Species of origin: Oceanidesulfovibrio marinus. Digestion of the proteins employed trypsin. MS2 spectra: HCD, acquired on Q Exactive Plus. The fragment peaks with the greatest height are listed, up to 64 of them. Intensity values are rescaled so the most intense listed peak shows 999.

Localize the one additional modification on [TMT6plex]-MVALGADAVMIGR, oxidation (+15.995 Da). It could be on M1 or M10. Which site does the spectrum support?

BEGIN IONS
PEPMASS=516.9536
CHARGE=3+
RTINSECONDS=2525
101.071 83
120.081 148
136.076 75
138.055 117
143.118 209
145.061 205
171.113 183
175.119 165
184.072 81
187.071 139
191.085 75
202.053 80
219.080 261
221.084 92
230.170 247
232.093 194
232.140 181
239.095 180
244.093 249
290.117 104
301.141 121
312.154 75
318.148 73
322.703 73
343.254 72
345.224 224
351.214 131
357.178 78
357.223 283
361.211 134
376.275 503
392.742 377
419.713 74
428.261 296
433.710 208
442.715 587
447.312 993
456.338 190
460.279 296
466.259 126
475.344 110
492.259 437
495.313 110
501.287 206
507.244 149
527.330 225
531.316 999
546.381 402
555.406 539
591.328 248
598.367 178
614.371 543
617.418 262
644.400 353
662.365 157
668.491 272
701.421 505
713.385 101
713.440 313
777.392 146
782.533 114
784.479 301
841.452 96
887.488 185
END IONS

With the modification at M10, the peptide reads [TMT6plex]-MVALGADAVM[Oxidation]IGR. Supporting ion data: y4 at 492.259, b3 at 531.316 and b5 at 701.421. Fit: M10, not M1.

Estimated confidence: secure, 99%
Ions assigned: 175.119 y1, 230.170 tag ion, 232.140 y2, 244.093 internal GAD, 318.148 internal AVM[Oxidation], 345.224 y3, 357.178 internal LGAD, 361.211 b1, 428.261 y4-CH4SO, 460.279 b2, 492.259 y4, 527.330 y5-CH4SO, 531.316 b3, 591.328 y5, 598.367 y6-CH4SO, 644.400 b4, 662.365 y6, 701.421 b5, 777.392 y7, 841.452 y9-CH4SO, 887.488 b7